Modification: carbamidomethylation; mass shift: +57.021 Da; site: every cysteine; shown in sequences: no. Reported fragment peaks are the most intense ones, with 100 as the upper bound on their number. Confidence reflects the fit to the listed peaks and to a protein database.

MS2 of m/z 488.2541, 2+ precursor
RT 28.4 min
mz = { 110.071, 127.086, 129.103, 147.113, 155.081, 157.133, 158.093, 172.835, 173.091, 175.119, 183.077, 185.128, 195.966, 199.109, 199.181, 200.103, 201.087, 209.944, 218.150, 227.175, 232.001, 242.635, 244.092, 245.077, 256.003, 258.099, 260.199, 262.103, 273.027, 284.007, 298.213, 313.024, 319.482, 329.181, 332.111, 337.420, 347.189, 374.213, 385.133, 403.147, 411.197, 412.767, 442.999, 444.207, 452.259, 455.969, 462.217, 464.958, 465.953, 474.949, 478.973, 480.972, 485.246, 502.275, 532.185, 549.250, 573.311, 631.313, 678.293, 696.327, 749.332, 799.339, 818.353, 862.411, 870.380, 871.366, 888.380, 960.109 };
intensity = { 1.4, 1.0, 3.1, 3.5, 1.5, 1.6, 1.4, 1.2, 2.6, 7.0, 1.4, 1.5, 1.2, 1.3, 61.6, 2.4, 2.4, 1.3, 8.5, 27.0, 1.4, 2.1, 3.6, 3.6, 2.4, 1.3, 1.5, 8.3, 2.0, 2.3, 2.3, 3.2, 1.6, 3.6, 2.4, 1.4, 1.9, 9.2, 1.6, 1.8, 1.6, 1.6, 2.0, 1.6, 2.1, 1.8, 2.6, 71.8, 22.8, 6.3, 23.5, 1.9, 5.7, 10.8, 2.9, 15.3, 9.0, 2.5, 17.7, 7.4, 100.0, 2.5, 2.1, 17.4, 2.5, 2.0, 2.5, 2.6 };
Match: LLAESDEAK
Confidence: very strong
Also possible: none found
Chemical formula: C41H70N10O17; Monoisotopic mass: 974.4920 Da; Precursor error: +1.6 ppm; Intensity explained: 53%; Cleavages seen: 8 of 8; Observed mass: 974.494 Da; Residues whose order the peaks leave open: none
What each peak is: y_1-H2O (129.103), y_1 (147.113), int(LA-CO) (157.133), int(AE-CO) (173.091), int(AE-H2O) (183.077), int(LA) (185.128), a_2 (199.181), int(AE) (201.087), y_2 (218.150), b_2 (227.175), int(DE) (245.077), b_3 (298.213), y_3-H2O (329.181), int(ESD) (332.111), y_3 (347.189), int(AESD) (403.147), y_4-H2O (444.207), y_4 (462.217), y_5 (549.250), y_6 (678.293), y_7 (749.332), y_8 (862.411)

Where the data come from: Species sampled: Homo sapiens. Precursor fragmentation: HCD.